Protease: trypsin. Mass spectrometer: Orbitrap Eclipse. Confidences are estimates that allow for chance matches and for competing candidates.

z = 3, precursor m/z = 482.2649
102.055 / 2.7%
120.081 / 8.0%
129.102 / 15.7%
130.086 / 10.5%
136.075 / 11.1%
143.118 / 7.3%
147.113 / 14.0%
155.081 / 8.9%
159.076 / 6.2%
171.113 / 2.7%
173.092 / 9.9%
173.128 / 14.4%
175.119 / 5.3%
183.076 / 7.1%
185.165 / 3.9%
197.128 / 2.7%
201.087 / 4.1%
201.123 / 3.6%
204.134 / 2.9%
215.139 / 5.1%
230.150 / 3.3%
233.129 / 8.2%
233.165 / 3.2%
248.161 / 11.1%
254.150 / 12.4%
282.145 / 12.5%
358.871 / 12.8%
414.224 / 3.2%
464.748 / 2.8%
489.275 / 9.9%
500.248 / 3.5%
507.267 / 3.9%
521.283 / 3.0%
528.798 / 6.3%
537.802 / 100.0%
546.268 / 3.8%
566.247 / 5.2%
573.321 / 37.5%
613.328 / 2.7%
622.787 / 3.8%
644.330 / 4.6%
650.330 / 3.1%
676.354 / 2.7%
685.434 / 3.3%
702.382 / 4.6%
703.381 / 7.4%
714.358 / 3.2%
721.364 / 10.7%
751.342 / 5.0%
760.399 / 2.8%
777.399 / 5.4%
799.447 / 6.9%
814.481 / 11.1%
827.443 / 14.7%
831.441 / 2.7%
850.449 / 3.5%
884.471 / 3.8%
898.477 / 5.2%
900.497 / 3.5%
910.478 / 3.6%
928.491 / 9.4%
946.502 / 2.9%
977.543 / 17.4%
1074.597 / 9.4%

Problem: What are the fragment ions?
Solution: 102.055 a1, 129.102 y1-H2O, 130.086 y1-NH3, 136.075 imm(Y), 143.118 int AV-CO, 147.113 y1, 171.113 int AV, 173.092 a2, 183.076 b2-H2O, 197.128 int LT-H2O, 201.087 b2, 215.139 int LT, 230.150 y2-H2O, 248.161 y2, 282.145 b3-H2O, 489.275 y8++, 528.798 y9-H2O++, 537.802 y9++, 546.268 int PYER, 573.321 y10++, 685.434 y6, 714.358 int PYERPA, 814.481 y7, 977.543 y8, 1074.597 y9

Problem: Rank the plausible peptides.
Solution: EAVAPYERPALTK [0.99]

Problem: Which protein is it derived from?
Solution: monodehydroascorbate reductase (NADH) (KIW84_070820, A0A9D4ZSE2, Pisum sativum), residues 89 to 101.

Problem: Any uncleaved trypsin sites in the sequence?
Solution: None present.

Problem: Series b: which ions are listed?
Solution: b2.